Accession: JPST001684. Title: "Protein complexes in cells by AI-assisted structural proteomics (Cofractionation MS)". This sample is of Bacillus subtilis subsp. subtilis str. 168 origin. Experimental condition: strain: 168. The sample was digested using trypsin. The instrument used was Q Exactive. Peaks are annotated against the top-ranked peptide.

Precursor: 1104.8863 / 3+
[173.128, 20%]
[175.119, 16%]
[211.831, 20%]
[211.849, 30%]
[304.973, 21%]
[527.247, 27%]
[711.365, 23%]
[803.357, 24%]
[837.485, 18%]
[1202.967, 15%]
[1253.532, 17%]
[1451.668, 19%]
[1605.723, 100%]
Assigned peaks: 173.128 a2, 175.119 y1, 527.247 b5-H2O, 711.365 b7-H2O, 803.357 y14^2, 1253.532 y10, 1451.668 y12, 1605.723 y14
Possible peptides:
1) SLSQELAPLGITVNAVNPGPTDSTWMTDEIR, weak, 60%
2) something else, weak, 40%
Measured neutral mass: 3311.637 Da